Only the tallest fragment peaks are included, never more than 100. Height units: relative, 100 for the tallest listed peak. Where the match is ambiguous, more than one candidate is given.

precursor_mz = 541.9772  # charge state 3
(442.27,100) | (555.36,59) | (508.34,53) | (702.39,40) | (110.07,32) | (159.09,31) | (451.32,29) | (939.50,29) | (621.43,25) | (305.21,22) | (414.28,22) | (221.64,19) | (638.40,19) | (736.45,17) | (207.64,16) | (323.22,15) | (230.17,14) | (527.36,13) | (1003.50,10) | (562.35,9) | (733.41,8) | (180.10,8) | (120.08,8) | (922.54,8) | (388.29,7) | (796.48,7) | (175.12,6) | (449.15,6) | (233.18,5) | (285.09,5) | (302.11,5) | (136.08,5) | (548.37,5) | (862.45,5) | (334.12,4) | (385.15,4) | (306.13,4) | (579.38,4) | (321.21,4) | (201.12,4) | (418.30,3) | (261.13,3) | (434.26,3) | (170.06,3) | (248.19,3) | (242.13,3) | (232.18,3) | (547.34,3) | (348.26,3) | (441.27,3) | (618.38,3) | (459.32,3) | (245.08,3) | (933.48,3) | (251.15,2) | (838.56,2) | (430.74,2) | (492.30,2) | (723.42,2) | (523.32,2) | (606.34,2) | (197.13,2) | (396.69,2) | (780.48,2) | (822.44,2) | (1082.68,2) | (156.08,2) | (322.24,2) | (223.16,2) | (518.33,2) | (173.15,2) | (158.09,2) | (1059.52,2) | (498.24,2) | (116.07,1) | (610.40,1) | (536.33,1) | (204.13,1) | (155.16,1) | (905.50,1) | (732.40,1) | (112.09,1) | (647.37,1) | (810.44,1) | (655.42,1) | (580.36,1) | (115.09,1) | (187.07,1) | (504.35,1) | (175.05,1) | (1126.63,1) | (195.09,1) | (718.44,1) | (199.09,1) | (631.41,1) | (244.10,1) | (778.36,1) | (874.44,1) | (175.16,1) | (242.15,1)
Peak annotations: b1 at 442.27; b2 at 555.36; y2 at 508.34; b3 at 702.39; imm. H at 110.07; imm. W at 159.09; y1 at 451.32; b5-CH4SO at 939.50; y3 at 621.43; intact tag at 305.21; a1 at 414.28; b1++ at 221.64; b3-CH4SO at 638.40; y4 at 736.45; a2 at 527.36; b5 at 1003.50; y5 at 922.54; M(ox)WD internal at 449.15; WD internal at 302.11; M(ox)W internal at 334.12; M(ox)W-CO internal at 306.13; LM(ox) internal at 261.13; y5-NH3 at 905.50; y4-H2O at 718.44
Best candidate: (tmtpro)-HLM(ox)WDLGK(tmtpro)
Confidence: 99%
Mods: a TMTpro tag on the N-terminus, oxidation on M3 and a TMTpro tag on K8; Chemical formula: C62[13C]14H120N14[15N]4O18S; Monoisotopic mass: 1622.9100 Da; Mass error: -0.1 ppm; Bond coverage: 7 of 7; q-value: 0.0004; Protein's organism: Homo sapiens; Stretches of unproven order: none

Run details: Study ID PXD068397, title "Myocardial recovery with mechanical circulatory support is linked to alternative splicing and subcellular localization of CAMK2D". The biological material was derived from Homo sapiens. Proteins were digested with trypsin. Instrument: Q Exactive HF-X. Note that fragments of known charge are reported as if singly charged.